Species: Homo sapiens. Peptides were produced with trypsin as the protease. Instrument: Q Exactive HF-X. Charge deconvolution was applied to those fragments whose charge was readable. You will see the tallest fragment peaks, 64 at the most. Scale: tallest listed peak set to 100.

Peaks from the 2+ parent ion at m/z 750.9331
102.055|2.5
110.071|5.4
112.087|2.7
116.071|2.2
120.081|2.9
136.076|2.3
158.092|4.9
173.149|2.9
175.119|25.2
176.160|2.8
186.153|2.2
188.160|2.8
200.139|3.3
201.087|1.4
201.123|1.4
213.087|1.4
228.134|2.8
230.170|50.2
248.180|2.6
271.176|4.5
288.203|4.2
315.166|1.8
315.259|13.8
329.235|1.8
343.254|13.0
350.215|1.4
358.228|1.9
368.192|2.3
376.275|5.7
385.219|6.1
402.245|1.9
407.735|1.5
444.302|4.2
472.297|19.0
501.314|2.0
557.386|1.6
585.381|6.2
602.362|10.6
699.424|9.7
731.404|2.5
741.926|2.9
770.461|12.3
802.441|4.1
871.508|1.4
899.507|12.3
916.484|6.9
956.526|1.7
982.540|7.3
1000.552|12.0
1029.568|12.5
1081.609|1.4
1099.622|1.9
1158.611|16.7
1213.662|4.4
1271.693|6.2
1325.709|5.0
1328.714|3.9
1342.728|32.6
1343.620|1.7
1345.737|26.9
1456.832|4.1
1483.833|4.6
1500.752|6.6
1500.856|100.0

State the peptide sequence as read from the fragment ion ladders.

The 2+ precursor at m/z 750.9331 corresponds to a neutral mass of 1499.852 Da.

y ladder from the C-terminus, baseline water + proton = 19.018:
y1 175.119: +156.101 = R
y2 288.203: +113.084 = L/I
y3 402.245: +114.042 = N
y4 501.314: +99.069 = V
y5 602.362: +101.048 = T
y6 731.404: +129.042 = E
y7 802.441: +71.037 = A
y8 916.484: +114.043 = N
y9 1029.568: +113.084 = L/I
y10 1158.611: +129.043 = E
From: last y ion; to: whole peptide (MH+); difference: 342.25 = L/I with the terminal +229.16

b series, read from the N-terminus, starting from a proton (1.007):
b1 343.254: +342.247 = L/I with the terminal +229.16
b2 472.297: +129.043 = E
b3 585.381: +113.084 = L/I
b4 699.424: +114.043 = N
b5 770.461: +71.037 = A
b6 899.507: +129.046 = E
b7 1000.552: +101.045 = T
b8 1099.622: +99.070 = V
b9 1213.662: +114.040 = N
Interval from the last b ion to the full peptide (MH+ less H2O): 269.19 = perhaps L/I + R (order unknown)

Peptide matched to the spectrum: (+229.16)-IELNAETVNLR, computed mass 1499.851 Da. The steps do not tell L from I, so the letters chosen there are not shown by the ladders.

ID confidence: 0.99
Fragment ions:
immonium E: 102.055
immonium R-17: 112.087
y1-17: 158.092
y1: 175.119
int LN-28: 200.139
int AE: 201.087
int TV: 201.123
int LN: 228.134
whole tag: 230.170
y2-17: 271.176
y2: 288.203
int TVN: 315.166
a1: 315.259
b1: 343.254
y3-17: 385.219
y3: 402.245
a2: 444.302
b2: 472.297
y4: 501.314
a3: 557.386
b3: 585.381
y5: 602.362
b4: 699.424
y6: 731.404
precursor-18^2: 741.926
b5: 770.461
y7: 802.441
a6: 871.508
b6: 899.507
y8: 916.484
b7-18: 982.540
b7: 1000.552
y9: 1029.568
b8-18: 1081.609
b8: 1099.622
y10: 1158.611
b9: 1213.662
precursor: 1500.856